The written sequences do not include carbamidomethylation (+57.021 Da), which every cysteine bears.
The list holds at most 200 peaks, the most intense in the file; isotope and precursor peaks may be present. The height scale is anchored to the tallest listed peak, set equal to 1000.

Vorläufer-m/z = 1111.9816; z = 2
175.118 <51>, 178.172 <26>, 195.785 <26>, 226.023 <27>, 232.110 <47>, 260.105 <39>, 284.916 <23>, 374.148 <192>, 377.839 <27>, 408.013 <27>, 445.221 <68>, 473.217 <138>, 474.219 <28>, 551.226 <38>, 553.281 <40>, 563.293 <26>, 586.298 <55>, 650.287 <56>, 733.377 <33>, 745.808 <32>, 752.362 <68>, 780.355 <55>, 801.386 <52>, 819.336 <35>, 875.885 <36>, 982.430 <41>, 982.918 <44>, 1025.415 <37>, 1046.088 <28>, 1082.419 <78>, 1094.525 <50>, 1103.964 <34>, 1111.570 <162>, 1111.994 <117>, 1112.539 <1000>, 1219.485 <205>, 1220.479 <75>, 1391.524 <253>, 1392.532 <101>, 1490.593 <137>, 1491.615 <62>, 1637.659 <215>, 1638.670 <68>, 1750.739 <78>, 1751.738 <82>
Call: CVNVIFVGDHGMEDVTCDR
Certainty: high
Runners-up: none
Molecular formula: C91H143N27O32S3; Calculated mass: 2221.9555 Da; Precursor mass error: -3.1 ppm; Backbone bonds with an ion: 12 of 18; Protein: Autotaxin (ENPP2, Q13822); Protein positions: 351-369; Protein's organism: Homo sapiens
Peak annotations:
y(1)+ 175.118
a(2)+ 232.110
b(2)+ 260.105
b(3)+ 374.148
a(4)+ 445.221
b(4)+ 473.217
b(4)+ iso1 474.219
y(4)+ 551.226
b(5)+ 586.298
y(5)+ 650.287
b(6)+ 733.377
y(13)++ 745.808
y(14)++ 819.336
y(15)++ 875.885
y(17)++ 982.430
y(8)+ 1025.415
y(9)+ 1082.419
y(10)+ 1219.485
y(10)+ iso1 1220.479
y(12)+ 1391.524
y(12)+ iso1 1392.532
y(13)+ 1490.593
y(14)+ 1637.659
y(14)+ iso1 1638.670
y(15)+ 1750.739
y(15)+ iso1 1751.738

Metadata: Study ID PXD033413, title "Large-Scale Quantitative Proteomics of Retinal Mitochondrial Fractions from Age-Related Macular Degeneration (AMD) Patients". The sample material stems from Homo sapiens. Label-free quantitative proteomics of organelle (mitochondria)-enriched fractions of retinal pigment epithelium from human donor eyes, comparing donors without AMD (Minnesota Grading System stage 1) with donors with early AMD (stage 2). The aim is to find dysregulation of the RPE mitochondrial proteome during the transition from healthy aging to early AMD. Peptides were generated by digestion with trypsin. The instrument was Orbitrap Fusion Lumos.